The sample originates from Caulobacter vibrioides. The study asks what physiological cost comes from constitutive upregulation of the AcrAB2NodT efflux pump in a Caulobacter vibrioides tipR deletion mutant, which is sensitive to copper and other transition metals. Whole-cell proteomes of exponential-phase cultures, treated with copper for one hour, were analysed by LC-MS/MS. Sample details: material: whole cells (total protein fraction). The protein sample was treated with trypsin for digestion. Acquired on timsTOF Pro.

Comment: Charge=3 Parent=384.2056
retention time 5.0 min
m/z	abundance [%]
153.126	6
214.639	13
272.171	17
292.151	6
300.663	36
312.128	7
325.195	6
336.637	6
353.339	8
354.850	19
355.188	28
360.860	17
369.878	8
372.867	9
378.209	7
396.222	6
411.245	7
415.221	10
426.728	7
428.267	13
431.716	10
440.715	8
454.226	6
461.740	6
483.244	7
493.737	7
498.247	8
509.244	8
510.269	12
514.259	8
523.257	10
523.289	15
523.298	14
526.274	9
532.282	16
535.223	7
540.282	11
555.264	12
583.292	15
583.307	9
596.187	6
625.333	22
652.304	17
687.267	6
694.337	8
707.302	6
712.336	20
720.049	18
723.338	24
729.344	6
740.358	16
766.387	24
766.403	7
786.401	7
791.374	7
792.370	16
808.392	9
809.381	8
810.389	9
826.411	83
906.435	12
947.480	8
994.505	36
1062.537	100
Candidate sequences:
* APRPEGDRPR: 99%
PTMs: none; Chemical formula: C47H79N19O15; Precursor mass error: -4.6 ppm; Backbone bonds with an ion: 5 of 9; Protein match: Translation initiation factor IF-2 (infB, Q9AC25); Protein positions: 250-259
Annotation:
y3 2+: 214.639
y2: 272.171
y5-NH3 2+: 292.151
y5 2+: 300.663
b3: 325.195
y3-NH3: 411.245
y3: 428.267
b8-NH3 2+: 431.716
y8-NH3 2+: 483.244
y4-NH3: 526.274
y9 2+: 540.282
y5-NH3: 583.292
int PRPEGD: 652.304
y6-NH3: 712.336
b7: 723.338
y7-H2O: 808.392
y7-NH3: 809.381
y7: 826.411
y9-NH3: 1062.537